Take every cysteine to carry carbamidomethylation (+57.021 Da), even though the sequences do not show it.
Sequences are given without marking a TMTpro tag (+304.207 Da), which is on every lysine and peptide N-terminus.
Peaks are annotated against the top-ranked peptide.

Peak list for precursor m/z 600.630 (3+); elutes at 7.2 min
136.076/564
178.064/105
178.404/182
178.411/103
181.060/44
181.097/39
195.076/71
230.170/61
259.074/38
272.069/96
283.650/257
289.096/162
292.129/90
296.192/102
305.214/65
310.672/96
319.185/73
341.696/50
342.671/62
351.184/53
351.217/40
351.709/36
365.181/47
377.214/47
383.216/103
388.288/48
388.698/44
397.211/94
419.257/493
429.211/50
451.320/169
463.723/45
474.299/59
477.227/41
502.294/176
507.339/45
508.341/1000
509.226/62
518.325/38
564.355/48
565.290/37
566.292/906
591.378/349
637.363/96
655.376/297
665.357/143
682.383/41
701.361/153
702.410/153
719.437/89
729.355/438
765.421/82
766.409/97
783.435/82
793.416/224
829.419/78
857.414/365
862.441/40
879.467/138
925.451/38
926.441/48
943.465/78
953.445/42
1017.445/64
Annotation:
  136.076 imm Y
  289.096 internal QC
  292.129 internal YQ
  305.214 cleaved tag
  419.257 b1+
  451.320 y1+
  463.723 y5-NH3++
  502.294 b2-CH4SO+
  508.341 y2+
  566.292 b2+
  591.378 y3-CH4SO+
  637.363 y3-H2O+
  655.376 y3+
  665.357 b3-CH4SO+
  701.361 a3+
  719.437 y4-CH4SO+
  729.355 b3+
  765.421 y4-H2O+
  766.409 y4-NH3+
  783.435 y4+
  793.416 b4-CH4SO+
  829.419 a4+
  857.414 b4+
  879.467 y5-CH4SO+
  926.441 y5-NH3+
  943.465 y5+
  953.445 b5-CH4SO+
  1017.445 b5+
ID: NM(+15.99)YQCQM(+15.99)GK, 0.99
Modifications: oxidation on M2 and oxidation on M7
Calculated mass: 1798.8661 Da
Share of listed intensity explained: 72%
Bond coverage: 8 of 8
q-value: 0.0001
Protein: DNA-directed RNA polymerase I subunit RPA2 (POLR1B, Q9H9Y6)
Position in protein: 685-693
Protein's organism: Homo sapiens
Observed mass: 1798.868 Da

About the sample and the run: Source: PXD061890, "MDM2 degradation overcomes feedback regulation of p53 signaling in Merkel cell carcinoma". Sample origin: Homo sapiens. Proteins were cut into peptides with trypsin. Recorded with HCD fragmentation (instrument: Orbitrap Fusion Lumos).